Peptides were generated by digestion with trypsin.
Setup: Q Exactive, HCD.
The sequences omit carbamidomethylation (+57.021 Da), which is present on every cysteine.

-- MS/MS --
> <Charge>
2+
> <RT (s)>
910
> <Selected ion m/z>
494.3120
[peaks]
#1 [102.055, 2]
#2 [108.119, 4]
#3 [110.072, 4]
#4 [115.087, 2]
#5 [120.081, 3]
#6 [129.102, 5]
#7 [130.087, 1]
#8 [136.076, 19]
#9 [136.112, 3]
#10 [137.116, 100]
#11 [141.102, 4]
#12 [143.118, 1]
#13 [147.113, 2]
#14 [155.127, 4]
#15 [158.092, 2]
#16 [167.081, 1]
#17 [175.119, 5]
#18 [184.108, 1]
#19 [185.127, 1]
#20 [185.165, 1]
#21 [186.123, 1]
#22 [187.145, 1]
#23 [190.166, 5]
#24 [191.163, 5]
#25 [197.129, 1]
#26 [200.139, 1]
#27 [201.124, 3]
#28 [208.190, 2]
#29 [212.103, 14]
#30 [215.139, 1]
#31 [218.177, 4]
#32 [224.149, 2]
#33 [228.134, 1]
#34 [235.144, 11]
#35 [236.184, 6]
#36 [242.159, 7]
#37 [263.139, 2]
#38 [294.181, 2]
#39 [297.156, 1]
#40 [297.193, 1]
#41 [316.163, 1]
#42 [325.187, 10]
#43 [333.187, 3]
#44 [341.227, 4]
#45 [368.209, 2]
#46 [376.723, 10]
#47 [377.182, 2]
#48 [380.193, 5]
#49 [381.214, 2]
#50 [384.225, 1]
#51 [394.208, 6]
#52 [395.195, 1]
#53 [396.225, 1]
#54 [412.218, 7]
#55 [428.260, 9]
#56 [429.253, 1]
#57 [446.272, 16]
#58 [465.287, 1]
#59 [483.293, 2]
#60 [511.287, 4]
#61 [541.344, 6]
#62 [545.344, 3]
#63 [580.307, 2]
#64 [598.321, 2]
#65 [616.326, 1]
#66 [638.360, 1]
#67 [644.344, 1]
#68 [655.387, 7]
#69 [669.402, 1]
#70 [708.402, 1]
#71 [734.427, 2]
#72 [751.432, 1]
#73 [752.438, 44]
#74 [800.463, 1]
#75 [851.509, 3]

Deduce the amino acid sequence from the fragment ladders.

Charge 2+ and m/z 494.3120 put the neutral mass of the precursor at 986.609 Da.

y fragments, read from the C-terminus, starting with one water and one proton (19.018):
y1 155.127: +136.109 = K(+8.01)
y2 242.159: +87.032 = S
y3 341.227: +99.068 = V
y4 428.260: +87.033 = S
y5 541.344: +113.084 = L/I
y6 655.387: +114.043 = N
y7 752.438: +97.051 = P
y8 851.509: +99.071 = V
Spacing between the final y ion and MH+: 136.11 = K(+8.01)

The sequence assigned to this spectrum is K(+8)VPNLSVSK(+8), and its computed mass is 986.610 Da. The steps do not tell L from I, so the letters chosen there are not shown by the ladders.

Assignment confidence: 0.99
Explained peaks: {"y1-H2O": 137.116, "y7": 752.438, "y7++": 376.723, "internal PNL": 325.187, "y4": 428.260, "internal PNLS": 412.218, "y2": 242.159, "y6": 655.387, "y5": 541.344, "b2": 236.184, "y1": 155.127, "b2-H2O": 218.177, "internal PNLSV": 511.287, "y3": 341.227, "y8": 851.509, "y7-H2O": 734.427, "y2-H2O": 224.149, "internal PNLSVS": 598.321, "y7-NH3++": 368.209, "a2": 208.190, "y6-NH3": 638.360, "b4-H2O++": 215.139}